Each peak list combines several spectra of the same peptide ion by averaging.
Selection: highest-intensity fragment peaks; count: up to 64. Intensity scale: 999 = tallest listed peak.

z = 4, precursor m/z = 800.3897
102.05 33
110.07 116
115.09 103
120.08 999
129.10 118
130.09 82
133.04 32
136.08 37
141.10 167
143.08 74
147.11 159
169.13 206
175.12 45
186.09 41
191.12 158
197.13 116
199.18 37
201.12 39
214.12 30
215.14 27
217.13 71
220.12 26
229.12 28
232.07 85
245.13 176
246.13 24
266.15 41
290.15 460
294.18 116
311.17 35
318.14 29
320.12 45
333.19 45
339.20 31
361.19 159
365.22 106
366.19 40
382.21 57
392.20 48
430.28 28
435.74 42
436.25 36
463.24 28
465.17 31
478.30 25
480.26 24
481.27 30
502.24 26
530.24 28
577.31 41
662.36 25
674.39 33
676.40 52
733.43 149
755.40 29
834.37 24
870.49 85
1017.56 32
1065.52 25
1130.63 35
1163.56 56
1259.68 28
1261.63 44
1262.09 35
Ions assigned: {"y1 +K": 147.11, "y2 +F": 294.18, "y3 +A": 365.22, "y4 +L": 478.30, "y6 +PT": 676.40, "y7 +G": 733.43, "y8 +H": 870.49, "y8 2+": 435.74, "y9 +F": 1017.56, "y10 +L": 1130.63, "y11 +E": 1259.68, "b2 +AA": 143.08, "b3 +F": 290.15, "b4 +A": 361.19, "y1-H2O": 129.10, "y1-NH3": 130.09, "a2": 115.09, "a4": 333.19, "int PV-CO": 169.13, "int AN": 186.09, "int PV": 197.13, "int VE-CO": 201.12, "int NV": 214.12, "int TL": 215.14, "int FP-CO": 217.13, "int VE": 229.12, "int FP": 245.13, "int PAP": 266.15, "int APVA": 339.20, "int FAF": 366.19, "int PVAN": 382.21, "int PAPVA": 436.25, "int FAFP": 463.24, "int PVANV": 481.27, "imm E": 102.05, "imm H": 110.07, "imm F": 120.08, "int FP 13C": 246.13}
Likeliest peptide: AAFAFPAPVANVESDVGC(ph)LELFHGPTLAFK (confidence 90%)
Modifications: phosphorylation on C18
Calculated monoisotopic mass: 3197.5297 Da
Explained intensity: 77%

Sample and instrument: Sample origin: Escherichia coli. The peptide ions were fragmented by HCD.